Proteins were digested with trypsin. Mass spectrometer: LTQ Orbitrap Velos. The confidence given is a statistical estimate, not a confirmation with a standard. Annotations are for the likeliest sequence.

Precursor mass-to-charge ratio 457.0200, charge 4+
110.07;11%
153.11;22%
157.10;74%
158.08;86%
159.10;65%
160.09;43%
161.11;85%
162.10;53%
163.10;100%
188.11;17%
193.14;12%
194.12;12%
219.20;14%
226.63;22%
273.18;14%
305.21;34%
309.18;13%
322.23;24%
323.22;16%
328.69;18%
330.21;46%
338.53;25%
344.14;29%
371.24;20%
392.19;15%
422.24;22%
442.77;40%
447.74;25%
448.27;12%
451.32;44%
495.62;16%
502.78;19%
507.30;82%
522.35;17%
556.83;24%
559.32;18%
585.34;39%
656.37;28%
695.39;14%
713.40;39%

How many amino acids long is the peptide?
11 residues long.

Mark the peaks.
371.24 -> y(3); 559.32 -> y(5); 656.37 -> y(6); 328.69 -> y(6)^2+; 713.40 -> y(7); 442.77 -> b(2)^2+; 507.30 -> b(3)^2+; 556.83 -> b(4)^2+; 585.34 -> b(5)^2+; 695.39 -> y(7)-H2O

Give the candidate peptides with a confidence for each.
[+304.2054]-M[+15.9949]K[+304.2054]EVGPSTPVR (confidence 0.99)

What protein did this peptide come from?
Translation initiation factor IF-2, chloroplastic (PTTT1_LOCUS47509, A0A8J9XBY4), residues 252 to 262.

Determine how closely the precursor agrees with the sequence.
Theory gives m/z 457.0170; the error is then +6.6 ppm.

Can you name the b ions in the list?
b2, b3, b4 and b5.